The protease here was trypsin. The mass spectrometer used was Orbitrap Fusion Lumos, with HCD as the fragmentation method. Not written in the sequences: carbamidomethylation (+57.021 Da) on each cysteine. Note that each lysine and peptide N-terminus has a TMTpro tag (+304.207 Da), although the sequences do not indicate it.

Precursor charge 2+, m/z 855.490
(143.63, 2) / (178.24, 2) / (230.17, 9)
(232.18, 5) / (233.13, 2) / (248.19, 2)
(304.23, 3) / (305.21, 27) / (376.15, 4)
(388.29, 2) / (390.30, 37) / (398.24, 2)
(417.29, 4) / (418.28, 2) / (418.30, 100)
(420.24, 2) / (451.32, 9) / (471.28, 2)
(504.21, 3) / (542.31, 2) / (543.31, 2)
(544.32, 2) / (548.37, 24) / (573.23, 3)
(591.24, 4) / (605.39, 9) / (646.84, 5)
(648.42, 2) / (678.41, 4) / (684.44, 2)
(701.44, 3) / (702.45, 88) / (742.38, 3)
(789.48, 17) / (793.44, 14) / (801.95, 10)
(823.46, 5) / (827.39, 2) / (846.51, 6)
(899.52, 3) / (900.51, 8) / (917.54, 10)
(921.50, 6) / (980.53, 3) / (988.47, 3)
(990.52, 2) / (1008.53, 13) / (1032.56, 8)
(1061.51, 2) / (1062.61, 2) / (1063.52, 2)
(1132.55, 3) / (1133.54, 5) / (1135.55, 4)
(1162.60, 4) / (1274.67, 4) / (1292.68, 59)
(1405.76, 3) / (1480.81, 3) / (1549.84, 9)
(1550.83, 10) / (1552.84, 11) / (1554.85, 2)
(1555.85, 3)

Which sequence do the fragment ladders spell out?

The precursor sits at m/z 855.490 with charge 2+, so the neutral mass is 1708.965 Da.

The y-ion series, read from the C-terminus, with a start of 19.018 (water plus a proton):
y1 451.32: +432.30 = K(+304.21)
y2 548.37: +97.05 = P
y3 605.39: +57.02 = G
y4 702.45: +97.06 = P
y5 789.48: +87.03 = S
y6 917.54: +128.06 = Q
y7 1032.56: +115.02 = D
y9 1292.68: +260.12 = possibly L/I + M(+15.99), or P + Y (order not shown)
Taking the last y ion from MH+ leaves 417.29 = L/I with the terminal +304.21

The b ions, taken from the N-terminus, build up from a proton (1.007):
b1 418.30: +417.29 = L/I with the terminal +304.21
b3 678.41: +260.11 = possibly L/I + M(+15.99), or P + Y (order not shown)
b4 793.44: +115.03 = D
b5 921.50: +128.06 = Q
b6 1008.53: +87.03 = S
b8 1162.60: +154.07 = possibly G + P (order not shown)
From: last b ion; to: whole peptide (MH+ - H2O); difference: 529.36 = possibly K(+304.21) + P (order not shown)

From these steps alone: L[260.11]DQSPGPK. Each L may be isoleucine.

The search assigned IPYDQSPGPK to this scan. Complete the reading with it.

PY accounts for the 260.11 gap (calc. 260.116).
Its calculated mass is 1708.965 Da, and the precursor gives 1708.965.

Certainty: very strong, 99%
Ion assignments: 418.30 = b1, 702.45 = y4, 1292.68 = y9, 390.30 = a1, 305.21 = whole tag, 548.37 = y2, 789.48 = y5, 793.44 = b4, 1008.53 = b6, 917.54 = y6, 451.32 = y1, 605.39 = y3, 1032.56 = y7, 900.51 = y6-17, 921.50 = b5, 646.84 = y9^2, 591.24 = int(PYDQS), 1274.67 = y9-18, 678.41 = b3, 1162.60 = b8, 376.15 = int(PYD), 504.21 = int(PYDQ), 899.52 = y6-18, 980.53 = a6, 684.44 = y4-18, 990.52 = b6-18